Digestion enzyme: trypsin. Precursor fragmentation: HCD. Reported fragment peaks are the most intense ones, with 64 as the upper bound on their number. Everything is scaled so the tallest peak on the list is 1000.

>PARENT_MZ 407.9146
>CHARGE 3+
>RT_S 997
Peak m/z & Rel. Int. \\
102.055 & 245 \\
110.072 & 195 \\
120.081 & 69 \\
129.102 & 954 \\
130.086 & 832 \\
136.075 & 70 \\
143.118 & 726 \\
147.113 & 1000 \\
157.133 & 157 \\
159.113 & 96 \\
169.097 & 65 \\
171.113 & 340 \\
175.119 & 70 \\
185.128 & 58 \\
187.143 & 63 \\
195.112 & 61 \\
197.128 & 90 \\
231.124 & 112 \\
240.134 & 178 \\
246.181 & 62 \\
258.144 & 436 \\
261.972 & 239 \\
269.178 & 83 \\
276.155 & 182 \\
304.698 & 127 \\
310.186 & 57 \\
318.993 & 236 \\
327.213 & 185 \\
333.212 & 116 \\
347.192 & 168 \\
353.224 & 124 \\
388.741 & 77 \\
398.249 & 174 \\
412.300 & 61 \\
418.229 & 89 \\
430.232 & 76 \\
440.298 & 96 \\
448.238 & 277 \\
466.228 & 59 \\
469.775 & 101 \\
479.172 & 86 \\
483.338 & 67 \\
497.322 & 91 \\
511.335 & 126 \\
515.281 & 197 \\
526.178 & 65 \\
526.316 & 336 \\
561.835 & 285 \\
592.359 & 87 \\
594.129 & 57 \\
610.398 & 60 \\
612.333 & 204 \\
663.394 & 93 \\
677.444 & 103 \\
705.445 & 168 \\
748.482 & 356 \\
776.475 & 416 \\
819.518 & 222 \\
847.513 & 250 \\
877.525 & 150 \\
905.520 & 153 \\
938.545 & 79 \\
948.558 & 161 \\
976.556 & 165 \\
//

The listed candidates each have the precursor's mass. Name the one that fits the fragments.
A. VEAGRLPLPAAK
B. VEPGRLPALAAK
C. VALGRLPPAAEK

Result: C, VALGRLPPAAEK. Matched b and y ions per candidate: 3 for A, 3 for B and 14 for C.

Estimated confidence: very strong, 99%
Fragment annotation: 102.055 (imm E); 129.102 (y_1-18); 130.086 (y_1-17); 143.118 (a_2); 147.113 (y_1); 157.133 (internal-AL-28); 169.097 (internal-PA); 171.113 (b_2); 185.128 (internal-AL); 195.112 (internal-PP); 240.134 (internal-PAA); 258.144 (y_5^2); 276.155 (y_2); 327.213 (internal-LGR); 347.192 (y_3); 398.249 (internal-ALGR); 418.229 (y_4); 440.298 (internal-LGRL); 466.228 (internal-PPAAE); 469.775 (y_9^2); 497.322 (b_5); 515.281 (y_5); 526.316 (y_10^2); 561.835 (y_11^2); 610.398 (b_6); 612.333 (y_6); 938.545 (y_9)